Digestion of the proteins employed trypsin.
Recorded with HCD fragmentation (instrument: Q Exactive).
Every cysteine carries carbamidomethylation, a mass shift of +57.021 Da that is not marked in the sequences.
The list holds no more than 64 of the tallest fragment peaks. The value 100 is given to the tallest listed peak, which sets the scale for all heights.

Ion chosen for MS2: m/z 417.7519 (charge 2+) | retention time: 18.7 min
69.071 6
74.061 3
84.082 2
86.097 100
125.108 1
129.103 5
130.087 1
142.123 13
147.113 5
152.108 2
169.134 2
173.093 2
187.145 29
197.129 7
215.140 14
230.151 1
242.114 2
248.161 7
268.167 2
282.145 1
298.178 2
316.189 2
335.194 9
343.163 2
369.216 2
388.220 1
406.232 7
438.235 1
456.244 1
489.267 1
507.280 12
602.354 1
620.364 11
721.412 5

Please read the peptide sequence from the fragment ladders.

Neutral mass 833.489 Da (precursor m/z 417.7519, 2+).

y ions: C-terminus first, starting mass water plus a proton (19.018):
y1 147.113: +128.095 = K
y2 248.161: +101.048 = T
y3 335.194: +87.033 = S
y4 406.232: +71.038 = A
y5 507.280: +101.048 = T
y6 620.364: +113.084 = L/I
y7 721.412: +101.048 = T
Gap from the last y ion to MH+: 113.08 = L/I

Assigned peptide ITITASTK, theoretical mass 833.486 Da. The masses do not tell L from I, so that choice is not read from the ladders.

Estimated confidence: 99%
Marked peaks:
immonium T	74.061
immonium K-NH3	84.082
immonium L/I	86.097
y1-H2O+	129.103
y1-NH3+	130.087
y1+	147.113
internal-TA	173.093
a2+	187.145
b2-H2O+	197.129
b2+	215.140
y2-H2O+	230.151
y2+	248.161
internal-TIT-H2O	298.178
internal-TIT	316.189
y3+	335.194
y4-H2O+	388.220
y4+	406.232
y5-H2O+	489.267
y5+	507.280
y6-H2O+	602.354
y6+	620.364
y7+	721.412